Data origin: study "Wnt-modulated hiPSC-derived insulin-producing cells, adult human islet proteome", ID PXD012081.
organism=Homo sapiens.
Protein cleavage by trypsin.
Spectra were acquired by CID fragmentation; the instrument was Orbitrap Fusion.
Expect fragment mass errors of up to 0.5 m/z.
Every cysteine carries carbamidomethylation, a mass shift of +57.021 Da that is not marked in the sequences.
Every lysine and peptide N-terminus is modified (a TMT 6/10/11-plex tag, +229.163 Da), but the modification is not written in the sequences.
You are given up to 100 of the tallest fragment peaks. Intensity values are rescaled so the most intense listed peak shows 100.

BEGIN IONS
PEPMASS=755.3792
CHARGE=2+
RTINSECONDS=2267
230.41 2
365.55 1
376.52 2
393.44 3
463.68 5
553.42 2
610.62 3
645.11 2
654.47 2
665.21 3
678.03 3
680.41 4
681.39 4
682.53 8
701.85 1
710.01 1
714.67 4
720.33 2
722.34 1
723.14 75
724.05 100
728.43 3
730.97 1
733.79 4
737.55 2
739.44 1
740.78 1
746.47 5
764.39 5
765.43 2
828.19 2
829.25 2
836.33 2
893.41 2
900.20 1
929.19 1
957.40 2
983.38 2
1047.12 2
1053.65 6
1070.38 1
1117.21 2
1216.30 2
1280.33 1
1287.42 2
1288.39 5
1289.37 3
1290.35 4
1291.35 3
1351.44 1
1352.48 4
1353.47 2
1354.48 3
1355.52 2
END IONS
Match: YCEM(ox)AFSK
Reliability: high, 90%
Competing matches: none close
Modifications: oxidation on M4
Molecular formula: C61[13C]8H106N12[15N]2O19S2
Theoretical neutral mass: 1508.7409 Da
Error: +1.9 ppm
Bonds covered: 6 of 7
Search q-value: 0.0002
Order not fixed by the main ion series: M4-A5
Matched peaks: y1 376.52; b1 393.44; y2 463.68; b2 553.42; y3 610.62; a3 654.47; b3 682.53; parent-18^2+ 746.47